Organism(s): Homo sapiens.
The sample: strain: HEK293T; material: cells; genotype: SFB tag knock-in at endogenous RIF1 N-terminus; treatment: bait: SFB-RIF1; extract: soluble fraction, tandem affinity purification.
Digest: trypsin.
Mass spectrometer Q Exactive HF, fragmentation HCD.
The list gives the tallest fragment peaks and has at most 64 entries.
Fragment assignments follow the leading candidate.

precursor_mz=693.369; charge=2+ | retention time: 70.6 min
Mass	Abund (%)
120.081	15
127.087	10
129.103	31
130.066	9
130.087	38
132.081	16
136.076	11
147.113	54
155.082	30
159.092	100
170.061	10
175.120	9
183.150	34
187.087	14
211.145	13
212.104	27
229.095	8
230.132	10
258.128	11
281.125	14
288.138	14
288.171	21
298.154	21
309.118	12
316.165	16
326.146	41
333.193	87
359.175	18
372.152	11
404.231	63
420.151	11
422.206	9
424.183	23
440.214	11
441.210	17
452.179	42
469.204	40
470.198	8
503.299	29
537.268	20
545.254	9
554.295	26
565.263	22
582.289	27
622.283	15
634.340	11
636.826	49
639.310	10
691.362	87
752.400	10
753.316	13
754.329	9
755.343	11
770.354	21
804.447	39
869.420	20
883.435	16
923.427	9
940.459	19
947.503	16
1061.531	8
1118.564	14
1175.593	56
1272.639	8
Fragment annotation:
147.113 → y1
333.193 → y2
404.231 → y3
503.299 → y4
634.340 → y5
691.362 → y6
804.447 → y7
947.503 → y8
1118.564 → y10
1175.593 → y11
1272.639 → y12
636.826 → y12²⁺
211.145 → b2
582.289 → b6
752.400 → b8
883.435 → b9
129.103 → y1-H2O
130.087 → y1-NH3
316.165 → y2-NH3
422.206 → b5-NH3
565.263 → b6-NH3
183.150 → a2
554.295 → a6
127.087 → internal PG-CO
155.082 → internal PG
212.104 → internal PGG
229.095 → internal GGN
288.138 → internal GMV
326.146 → internal PGGN
359.175 → internal GMVA
372.152 → internal GGNE[+14.0157]
469.204 → internal PGGNE[+14.0157]
159.092 → imm(W)
First choice: LPGGNE[+14.0157]IGMVAWK, probability 90%
Molecular formula: C63H100N16O17S; Intensity explained: 70%; Bonds covered: 11 of 12; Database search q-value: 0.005; Source protein: Acetyl-CoA carboxylase 1 (ACACA, Q13085); Taxon: Homo sapiens